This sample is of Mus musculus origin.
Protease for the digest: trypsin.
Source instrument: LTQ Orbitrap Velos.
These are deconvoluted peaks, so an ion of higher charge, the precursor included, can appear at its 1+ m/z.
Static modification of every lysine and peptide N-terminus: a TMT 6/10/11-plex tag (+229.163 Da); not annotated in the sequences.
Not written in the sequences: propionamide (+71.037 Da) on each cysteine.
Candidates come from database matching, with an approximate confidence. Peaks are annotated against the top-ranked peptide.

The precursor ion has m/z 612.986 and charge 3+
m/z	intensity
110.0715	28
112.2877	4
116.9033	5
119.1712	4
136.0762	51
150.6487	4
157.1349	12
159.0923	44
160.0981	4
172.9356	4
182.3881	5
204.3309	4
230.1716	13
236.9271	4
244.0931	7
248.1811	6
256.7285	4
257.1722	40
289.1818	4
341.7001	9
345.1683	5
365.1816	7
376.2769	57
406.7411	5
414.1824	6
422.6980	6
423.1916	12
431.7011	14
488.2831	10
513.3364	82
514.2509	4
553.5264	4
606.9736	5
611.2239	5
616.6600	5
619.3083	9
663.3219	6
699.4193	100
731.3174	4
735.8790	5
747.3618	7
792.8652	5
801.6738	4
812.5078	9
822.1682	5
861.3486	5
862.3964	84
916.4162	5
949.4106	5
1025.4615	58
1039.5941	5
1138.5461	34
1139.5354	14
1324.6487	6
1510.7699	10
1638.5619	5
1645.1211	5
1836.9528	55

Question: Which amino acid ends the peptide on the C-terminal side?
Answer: Residue: lysine (K).

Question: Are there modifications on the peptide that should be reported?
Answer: Nope.

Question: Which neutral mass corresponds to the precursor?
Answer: Taking the proton mass 1.00728 off the m/z and then multiplying by 3 gives 1835.936 Da.

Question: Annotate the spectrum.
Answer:
ion	m/z
y1 +K	376.2769
y2 +H	513.3364
y2++	257.1722
y3 +W	699.4193
y4 +I	812.5078
y5++ +Y	488.2831
b3 +CNT	619.3083
b4 +Q	747.3618
b5 +D	862.3964
b6 +Y	1025.4615
b7 +I	1138.5461
y3-NH3++	341.7001
precursor	1836.9528
QD internal	244.0931
immonium H	110.0715
immonium Y	136.0762
immonium W	159.0923
whole tag	230.1716

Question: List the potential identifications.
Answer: CNTQDYIWHK
Est. probability: 99%
Also possible: none in contention

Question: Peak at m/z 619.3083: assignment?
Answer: You are looking at b3 at m/z 619.3083, which corresponds to the first 3 residues (CNT), charge 1+.